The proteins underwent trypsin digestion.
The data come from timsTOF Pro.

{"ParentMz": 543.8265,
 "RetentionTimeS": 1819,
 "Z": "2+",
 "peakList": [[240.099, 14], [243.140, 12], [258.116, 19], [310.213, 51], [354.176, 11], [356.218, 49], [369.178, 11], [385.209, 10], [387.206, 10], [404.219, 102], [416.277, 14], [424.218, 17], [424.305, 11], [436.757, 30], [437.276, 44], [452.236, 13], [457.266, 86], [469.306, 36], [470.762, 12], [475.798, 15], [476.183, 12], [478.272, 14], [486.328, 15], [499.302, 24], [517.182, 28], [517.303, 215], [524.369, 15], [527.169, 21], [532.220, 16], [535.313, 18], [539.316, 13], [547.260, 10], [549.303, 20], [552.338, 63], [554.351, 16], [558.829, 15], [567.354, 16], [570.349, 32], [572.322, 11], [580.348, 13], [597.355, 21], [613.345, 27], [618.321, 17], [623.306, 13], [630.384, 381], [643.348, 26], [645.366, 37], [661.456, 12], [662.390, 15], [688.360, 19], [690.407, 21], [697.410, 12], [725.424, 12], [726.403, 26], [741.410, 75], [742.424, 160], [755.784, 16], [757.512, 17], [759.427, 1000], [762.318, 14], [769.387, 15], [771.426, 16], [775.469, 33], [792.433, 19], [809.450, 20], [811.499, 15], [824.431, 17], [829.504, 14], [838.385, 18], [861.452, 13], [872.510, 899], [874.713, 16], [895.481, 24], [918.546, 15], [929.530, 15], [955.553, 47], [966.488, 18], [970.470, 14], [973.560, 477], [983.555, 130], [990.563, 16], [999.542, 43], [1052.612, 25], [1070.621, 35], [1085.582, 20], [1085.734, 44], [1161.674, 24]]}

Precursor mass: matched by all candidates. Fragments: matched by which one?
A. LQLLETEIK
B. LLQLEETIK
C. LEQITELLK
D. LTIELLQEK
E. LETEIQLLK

Answer: D
In terms of matched b and y ions, the counts are 2 for A, 3 for B, 1 for C, 10 for D and 1 for E.

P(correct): 0.99
What each peak is:
  310.213 b3-18
  356.218 int(IEL)
  404.219 y3
  436.757 y7(2+)
  457.266 b4
  469.306 int(IELL)
  478.272 y8-18(2+)
  517.303 y4
  535.313 prec-17(2+)
  552.338 b5-18
  570.349 b5
  613.345 y5-17
  630.384 y5
  741.410 y6-18
  759.427 y6
  811.499 b7
  872.510 y7
  955.553 y8-18
  973.560 y8